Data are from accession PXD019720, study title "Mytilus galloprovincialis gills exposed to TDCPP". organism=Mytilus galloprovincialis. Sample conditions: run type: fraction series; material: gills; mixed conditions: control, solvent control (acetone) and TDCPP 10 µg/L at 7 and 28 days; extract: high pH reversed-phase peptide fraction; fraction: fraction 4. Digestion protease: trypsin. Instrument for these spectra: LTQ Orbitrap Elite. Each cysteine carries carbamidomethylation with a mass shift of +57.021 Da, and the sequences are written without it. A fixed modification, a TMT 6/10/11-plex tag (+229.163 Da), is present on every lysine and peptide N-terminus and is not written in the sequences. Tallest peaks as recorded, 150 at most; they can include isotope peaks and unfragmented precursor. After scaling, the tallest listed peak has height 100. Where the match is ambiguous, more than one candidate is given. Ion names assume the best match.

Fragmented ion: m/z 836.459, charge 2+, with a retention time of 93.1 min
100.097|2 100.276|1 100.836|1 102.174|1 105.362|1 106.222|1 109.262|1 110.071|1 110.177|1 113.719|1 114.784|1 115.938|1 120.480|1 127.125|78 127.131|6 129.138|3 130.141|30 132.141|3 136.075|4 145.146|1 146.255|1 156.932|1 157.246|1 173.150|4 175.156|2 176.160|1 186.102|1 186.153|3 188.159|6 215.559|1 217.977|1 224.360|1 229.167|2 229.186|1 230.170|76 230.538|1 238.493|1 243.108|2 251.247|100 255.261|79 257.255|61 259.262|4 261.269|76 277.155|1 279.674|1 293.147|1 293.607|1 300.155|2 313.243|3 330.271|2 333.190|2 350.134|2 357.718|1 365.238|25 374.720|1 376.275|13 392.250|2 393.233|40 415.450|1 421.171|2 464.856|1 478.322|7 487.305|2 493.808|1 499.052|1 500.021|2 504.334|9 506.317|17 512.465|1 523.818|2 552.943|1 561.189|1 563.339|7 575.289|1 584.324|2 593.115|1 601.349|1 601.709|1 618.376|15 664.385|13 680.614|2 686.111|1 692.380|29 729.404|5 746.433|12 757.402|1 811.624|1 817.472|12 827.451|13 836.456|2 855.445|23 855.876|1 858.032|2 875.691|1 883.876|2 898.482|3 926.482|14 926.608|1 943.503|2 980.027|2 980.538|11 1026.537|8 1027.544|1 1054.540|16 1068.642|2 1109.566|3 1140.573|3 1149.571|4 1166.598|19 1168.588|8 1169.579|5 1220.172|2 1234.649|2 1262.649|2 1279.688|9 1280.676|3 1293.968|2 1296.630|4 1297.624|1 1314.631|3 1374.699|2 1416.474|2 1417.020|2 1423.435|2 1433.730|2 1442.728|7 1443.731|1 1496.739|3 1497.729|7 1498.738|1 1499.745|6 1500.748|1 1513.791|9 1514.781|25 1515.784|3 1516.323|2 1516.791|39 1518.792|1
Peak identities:
ion	m/z
y1 +K	376.275
y2 +Q	504.334
y3 +N	618.376
y4 +Q	746.433
y5 +A	817.472
y6 +Y	980.538
y8 +GE	1166.598
y9 +I	1279.688
b1 +Y	393.233
b2 +I	506.317
b3 +G	563.339
b4 +E	692.380
b5 +Y	855.445
b6 +A	926.482
b7 +Q	1054.540
b8 +N	1168.588
b9 +Q	1296.630
y2-NH3	487.305
y3-NH3	601.349
y4-NH3	729.404
y8-NH3	1149.571
y8-NH3++	575.289
y9-NH3	1262.649
a1	365.238
a2	478.322
a4	664.385
a6	898.482
prec-H2O++	827.451
prec++	836.456
int IGE	300.155
int GEY	350.134
int GEYA	421.171
Y immonium	136.075
intact tag	230.170
reporter ion	127.125
reporter ion	127.131
reporter ion	129.138
reporter ion	130.141
b9 isotope	1297.624
Call: YIGEYAQNQK - 99%
Modifications: only the fixed ones; Elemental formula: C70[13C]8H120N16[15N]2O22; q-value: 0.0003; From protein: Radial spoke head 1 homolog (MGAL_10B001811, A0A8B6D4J4); Location: 67-76; Taxon: Mytilus galloprovincialis